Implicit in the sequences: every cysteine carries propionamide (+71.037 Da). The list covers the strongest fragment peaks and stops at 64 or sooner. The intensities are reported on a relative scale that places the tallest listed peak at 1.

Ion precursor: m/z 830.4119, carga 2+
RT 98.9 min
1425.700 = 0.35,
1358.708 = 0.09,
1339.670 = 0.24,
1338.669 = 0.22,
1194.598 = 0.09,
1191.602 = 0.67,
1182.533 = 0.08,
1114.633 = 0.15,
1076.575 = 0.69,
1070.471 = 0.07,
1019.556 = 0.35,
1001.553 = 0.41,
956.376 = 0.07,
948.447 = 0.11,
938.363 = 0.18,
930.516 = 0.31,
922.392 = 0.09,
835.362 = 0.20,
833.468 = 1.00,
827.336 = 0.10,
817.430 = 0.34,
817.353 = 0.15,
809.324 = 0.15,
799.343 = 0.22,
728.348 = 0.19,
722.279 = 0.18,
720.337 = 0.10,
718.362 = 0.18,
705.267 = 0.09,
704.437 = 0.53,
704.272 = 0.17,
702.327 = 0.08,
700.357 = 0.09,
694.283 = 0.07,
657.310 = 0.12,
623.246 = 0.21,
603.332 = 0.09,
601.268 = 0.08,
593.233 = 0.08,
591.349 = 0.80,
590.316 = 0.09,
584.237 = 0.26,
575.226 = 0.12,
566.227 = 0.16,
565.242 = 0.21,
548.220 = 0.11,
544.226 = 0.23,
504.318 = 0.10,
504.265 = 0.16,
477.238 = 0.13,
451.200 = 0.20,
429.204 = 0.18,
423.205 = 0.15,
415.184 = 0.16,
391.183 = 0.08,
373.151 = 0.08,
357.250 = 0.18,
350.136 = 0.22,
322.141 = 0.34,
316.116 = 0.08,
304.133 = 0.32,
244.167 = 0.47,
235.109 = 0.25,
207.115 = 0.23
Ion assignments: 207.115 [a2] | 235.109 [b2] | 244.167 [y2] | 304.133 [b3-H2O] | 322.141 [b3] | 350.136 [internal-SFD] | 357.250 [y3] | 373.151 [internal-GWE] | 451.200 [b4-H2O] | 504.318 [y4] | 566.227 [b5-H2O] | 584.237 [b5] | 591.349 [y5] | 623.246 [b6-H2O] | 704.437 [y6] | 799.343 [a7] | 809.324 [b7-H2O] | 827.336 [b7] | 833.468 [y7] | 938.363 [b8-H2O] | 956.376 [b8] | 1001.553 [y8-H2O] | 1019.556 [y8] | 1076.575 [y9] | 1191.602 [y10] | 1338.669 [y11] | 1339.670 [y11 isotope] | 1425.700 [y12]
Best match: SFSFDGWEISFIPK
Match probability: 0.99
Alternatives: none in contention
Modifications: none | Chemical formula: C81H110N16O22 | Precursor mass error: +6.7 ppm | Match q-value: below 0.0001 | Order not shown by the fragments: S1-F2, P13-K14

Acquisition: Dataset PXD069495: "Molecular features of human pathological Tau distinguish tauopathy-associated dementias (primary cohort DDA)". Organism(s): Homo sapiens. Experimental condition: material: cerebral cortex; clinical group: chronic traumatic encephalopathy; extract: sarkosyl-insoluble fraction. Proteolytic enzyme: trypsin. The instrument used was timsTOF Pro.